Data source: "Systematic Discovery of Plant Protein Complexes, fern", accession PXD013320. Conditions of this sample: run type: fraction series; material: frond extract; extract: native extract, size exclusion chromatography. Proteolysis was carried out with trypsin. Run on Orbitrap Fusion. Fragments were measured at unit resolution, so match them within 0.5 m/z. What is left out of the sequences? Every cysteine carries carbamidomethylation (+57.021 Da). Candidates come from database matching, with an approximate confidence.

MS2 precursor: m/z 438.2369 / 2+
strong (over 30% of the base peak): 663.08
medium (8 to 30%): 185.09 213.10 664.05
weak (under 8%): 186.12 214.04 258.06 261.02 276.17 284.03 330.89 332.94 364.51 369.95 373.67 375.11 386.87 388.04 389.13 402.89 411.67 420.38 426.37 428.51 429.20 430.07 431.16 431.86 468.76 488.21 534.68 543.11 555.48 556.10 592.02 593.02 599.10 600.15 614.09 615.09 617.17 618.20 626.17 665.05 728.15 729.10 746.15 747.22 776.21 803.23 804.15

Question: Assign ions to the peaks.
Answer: 185.09 [a(2)] | 213.10 [b(2)] | 332.94 [y(3)] | 429.20 [prec-H2O²⁺] | 592.02 [y(5)] | 593.02 [y(5) iso1] | 663.08 [y(6)] | 664.05 [y(6) iso1] | 729.10 [b(7)] | 776.21 [y(7)]

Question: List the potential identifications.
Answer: VIACVGEK
Estimated confidence: high

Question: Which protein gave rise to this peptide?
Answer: Triosephosphate isomerase, chloroplastic (KP509_23G018900, A0A8T2RXI3), residues 181 to 188.

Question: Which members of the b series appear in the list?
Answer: b2 and b7.

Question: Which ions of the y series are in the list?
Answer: y3, y5, y6 and y7.